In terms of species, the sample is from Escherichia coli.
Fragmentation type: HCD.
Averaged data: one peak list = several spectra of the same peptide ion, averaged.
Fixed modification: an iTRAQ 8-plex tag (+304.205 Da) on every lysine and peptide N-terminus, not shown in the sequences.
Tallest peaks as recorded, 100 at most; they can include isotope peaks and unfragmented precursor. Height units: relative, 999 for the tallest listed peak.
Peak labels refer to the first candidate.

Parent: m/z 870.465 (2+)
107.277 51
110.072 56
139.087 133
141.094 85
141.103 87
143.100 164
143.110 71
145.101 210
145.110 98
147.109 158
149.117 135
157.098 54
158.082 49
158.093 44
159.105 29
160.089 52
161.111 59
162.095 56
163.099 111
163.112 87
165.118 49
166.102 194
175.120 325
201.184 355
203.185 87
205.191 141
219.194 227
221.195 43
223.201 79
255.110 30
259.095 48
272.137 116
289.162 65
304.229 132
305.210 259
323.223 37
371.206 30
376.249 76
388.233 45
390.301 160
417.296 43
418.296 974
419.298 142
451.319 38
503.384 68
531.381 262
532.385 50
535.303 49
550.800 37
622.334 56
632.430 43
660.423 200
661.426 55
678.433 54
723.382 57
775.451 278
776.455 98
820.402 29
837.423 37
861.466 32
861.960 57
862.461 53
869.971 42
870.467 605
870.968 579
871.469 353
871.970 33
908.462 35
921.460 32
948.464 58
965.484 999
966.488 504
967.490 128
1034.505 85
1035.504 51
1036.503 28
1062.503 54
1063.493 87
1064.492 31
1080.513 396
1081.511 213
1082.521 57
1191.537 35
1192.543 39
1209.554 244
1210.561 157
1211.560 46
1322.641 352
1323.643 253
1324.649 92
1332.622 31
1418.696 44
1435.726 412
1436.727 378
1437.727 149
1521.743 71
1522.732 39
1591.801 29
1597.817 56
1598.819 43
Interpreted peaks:
175.120 → y1 +R
289.162 → y2 +N
388.233 → y3 +V
535.303 → y4 +F
622.334 → y5 +S
723.382 → y6 +T
837.423 → y7 +N
908.462 → y8 +A
965.484 → y9 +G
1080.513 → y10 +N[Deamidated]
1209.554 → y11 +E
1322.641 → y12 +L
418.296 → b1 +L
531.381 → b2 +L
660.423 → b3 +E
775.451 → b4 +N[Deamidated]
158.093 → y1-NH3
272.137 → y2-NH3
371.206 → y3-NH3
820.402 → y7-NH3
948.464 → y9-NH3
1062.503 → y10-H2O
1063.493 → y10-NH3
1191.537 → y11-H2O
390.301 → a1
503.384 → a2
632.430 → a3
861.466 → p-H2O²⁺
861.960 → p-NH3²⁺
870.467 → p²⁺
305.210 → cleaved tag
419.298 → b1+i
532.385 → b2+i
661.426 → b3+i
776.455 → b4+i
862.461 → p-NH3²⁺+i
870.968 → p²⁺+i
871.469 → p²⁺+2i
871.970 → p²⁺+3i
966.488 → y9+i
967.490 → y9+2i
1064.492 → y10-NH3+i
1081.511 → y10+i
1082.521 → y10+2i
1192.543 → y11-H2O+i
1210.561 → y11+i
1211.560 → y11+2i
1323.643 → y12+i
1324.649 → y12+2i
Candidate: LLEN[Deamidated]GANTSFVNR (0.99)
Mods: deamidation on N4
Monoisotopic mass: 1738.9157 Da
Intensity explained: 65%
Backbone bonds with an ion: 12 of 12
Taxon: Escherichia coli
Order not fixed by the main ion series: none